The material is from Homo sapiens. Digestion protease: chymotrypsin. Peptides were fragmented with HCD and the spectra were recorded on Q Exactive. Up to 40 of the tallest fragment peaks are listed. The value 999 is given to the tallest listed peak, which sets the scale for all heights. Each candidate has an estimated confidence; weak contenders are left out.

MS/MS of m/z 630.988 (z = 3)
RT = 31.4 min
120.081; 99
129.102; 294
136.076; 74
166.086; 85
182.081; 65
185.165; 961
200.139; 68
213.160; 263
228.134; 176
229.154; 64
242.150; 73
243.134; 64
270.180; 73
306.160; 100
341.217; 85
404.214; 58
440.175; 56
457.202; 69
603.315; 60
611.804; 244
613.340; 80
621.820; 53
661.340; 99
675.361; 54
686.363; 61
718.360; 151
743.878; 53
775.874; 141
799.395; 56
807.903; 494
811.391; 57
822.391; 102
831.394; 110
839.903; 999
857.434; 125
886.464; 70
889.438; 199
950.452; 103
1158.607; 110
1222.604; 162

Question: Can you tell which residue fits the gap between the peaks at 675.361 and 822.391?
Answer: They sit 147.030 apart, and that matches methionine (M) with oxidation (residue mass 147.035).

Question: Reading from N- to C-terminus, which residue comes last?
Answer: M = methionine.

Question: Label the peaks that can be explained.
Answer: 306.16 -> y2 +RM | 675.36 -> y5 +QQI | 822.39 -> y6 +M[Oxidation] | 950.45 -> y7 +Q | 1222.60 -> y10 +GSK | 611.80 -> y10++ | 661.34 -> y11++ +V | 718.36 -> y12++ +N | 775.87 -> y13++ +D | 811.39 -> y14++ +A | 839.90 -> y15++ +G | 889.44 -> y16++ +V | 213.16 -> b2 +IV | 270.18 -> b3 +G | 341.22 -> b4 +A | 1158.61 -> y10-CH4SO | 686.36 -> y12-CH4SO++ | 743.88 -> y13-CH4SO++ | 807.90 -> y15-CH4SO++ | 831.39 -> y15-NH3++ | 857.43 -> y16-CH4SO++ | 185.17 -> a2 | 228.13 -> internal VGA | 242.15 -> internal QI

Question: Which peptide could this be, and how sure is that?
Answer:
#1 IVGADNVGSKQM[Oxidation]QQIRM (99%)

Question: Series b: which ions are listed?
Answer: b2, b3 and b4.

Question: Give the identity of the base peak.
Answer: The annotation at m/z 839.903 is y15++, which stands for the last 15 residues (GADNVGSKQMQQIRM), charge 2+.

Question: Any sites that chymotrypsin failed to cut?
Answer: No site was missed.

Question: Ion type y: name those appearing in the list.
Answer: y2, y5, y6, y7, y10, y11, y12, y13, y14, y15 and y16.